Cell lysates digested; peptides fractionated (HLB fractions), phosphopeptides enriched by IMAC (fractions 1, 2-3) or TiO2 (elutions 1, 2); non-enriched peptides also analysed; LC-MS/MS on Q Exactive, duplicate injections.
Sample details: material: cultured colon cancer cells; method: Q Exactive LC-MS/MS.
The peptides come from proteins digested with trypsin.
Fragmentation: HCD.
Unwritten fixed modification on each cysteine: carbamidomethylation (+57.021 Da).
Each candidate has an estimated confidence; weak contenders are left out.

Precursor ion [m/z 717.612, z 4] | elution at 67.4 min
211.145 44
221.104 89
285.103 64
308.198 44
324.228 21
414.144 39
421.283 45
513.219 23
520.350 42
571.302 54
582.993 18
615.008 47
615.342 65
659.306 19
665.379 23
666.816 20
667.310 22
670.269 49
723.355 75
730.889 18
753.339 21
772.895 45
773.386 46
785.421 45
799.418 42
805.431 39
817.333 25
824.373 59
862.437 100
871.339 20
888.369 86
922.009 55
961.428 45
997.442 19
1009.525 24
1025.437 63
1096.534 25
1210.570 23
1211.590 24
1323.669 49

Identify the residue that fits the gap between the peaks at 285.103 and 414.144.
The gap equals 129.041 and corresponds to glutamate (E), which has a residue mass of 129.043.

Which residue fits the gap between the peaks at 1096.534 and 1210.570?
Observed difference: 114.036. Matching residue: asparagine (N). Residue mass: 114.043.

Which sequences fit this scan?
1) M(+15.99)HEQQFAHPPLLVLNSFGPHGMHVK 99%

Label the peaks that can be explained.
211.145 = int PL | 221.104 = b2-CH4SO | 285.103 = b2 | 308.198 = int PPL | 324.228 = int PLL | 414.144 = b3 | 421.283 = int PPLL | 513.219 = b8^2+ | 520.350 = int PPLLV | 571.302 = y5 | 615.008 = y17^3+ | 615.342 = y17^3+ isotope | 659.306 = int PHGMHV | 666.816 = b11^2+ | 670.269 = b5 | 723.355 = b12^2+ | 772.895 = b13^2+ | 817.333 = b6 | 824.373 = b7-CH4SO | 862.437 = y8 | 871.339 = b7-NH3 | 888.369 = b7 | 922.009 = y17^2+ | 961.428 = b8-CH4SO | 1025.437 = b8 | 1096.534 = y10 | 1210.570 = y11 | 1323.669 = y12

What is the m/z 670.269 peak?
The peak at m/z 670.269 comes from b5, that is, the first 5 residues (MHEQQ), charge 1+.

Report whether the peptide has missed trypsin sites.
Missed cleavages: none.

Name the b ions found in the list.
b2, b3, b5, b6, b7, b8, b11, b12 and b13.

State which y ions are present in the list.
y5, y8, y10, y11, y12 and y17.